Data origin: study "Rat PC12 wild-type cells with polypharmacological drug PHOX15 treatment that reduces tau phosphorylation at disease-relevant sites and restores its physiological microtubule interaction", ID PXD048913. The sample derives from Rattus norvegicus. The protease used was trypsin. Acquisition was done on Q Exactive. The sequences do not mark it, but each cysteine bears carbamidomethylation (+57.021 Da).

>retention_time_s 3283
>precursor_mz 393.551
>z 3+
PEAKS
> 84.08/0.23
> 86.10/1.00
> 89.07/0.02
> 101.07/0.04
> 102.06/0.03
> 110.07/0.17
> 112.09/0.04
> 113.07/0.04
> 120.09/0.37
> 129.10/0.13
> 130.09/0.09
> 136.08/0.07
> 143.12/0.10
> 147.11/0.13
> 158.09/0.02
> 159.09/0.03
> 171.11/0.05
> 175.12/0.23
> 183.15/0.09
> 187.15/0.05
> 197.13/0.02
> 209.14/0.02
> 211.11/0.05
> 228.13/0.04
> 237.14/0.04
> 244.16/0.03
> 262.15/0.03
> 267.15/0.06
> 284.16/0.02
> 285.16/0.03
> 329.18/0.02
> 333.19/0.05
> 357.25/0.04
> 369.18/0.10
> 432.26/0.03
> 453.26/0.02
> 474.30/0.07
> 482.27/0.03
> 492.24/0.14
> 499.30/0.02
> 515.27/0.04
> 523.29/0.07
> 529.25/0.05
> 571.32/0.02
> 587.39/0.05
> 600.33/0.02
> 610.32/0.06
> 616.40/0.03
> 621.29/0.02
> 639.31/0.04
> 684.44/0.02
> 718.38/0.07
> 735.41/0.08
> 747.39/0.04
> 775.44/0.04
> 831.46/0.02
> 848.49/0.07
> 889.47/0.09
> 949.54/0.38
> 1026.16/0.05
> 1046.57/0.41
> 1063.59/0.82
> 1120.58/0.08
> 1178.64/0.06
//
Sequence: RPDLQHVWK (prob. 99%)
Explained intensity: 35%
Cleavages seen: 6 of 8
From protein: Poly [ADP-ribose] polymerase (Parp3, A0A8I5ZLL0)
Taxon: Rattus norvegicus
Labelled peaks: 84.08: K-NH3 immonium; 86.10: L/I immonium; 101.07: Q immonium; 110.07: H immonium; 112.09: R-NH3 immonium; 129.10: y1-H2O; 130.09: y1-NH3; 147.11: y1; 159.09: W immonium; 237.14: b2-NH3; 285.16: y4++; 333.19: y2; 369.18: b3; 432.26: y3; 482.27: b4; 610.32: b5; 747.39: b6; 1178.64: precursor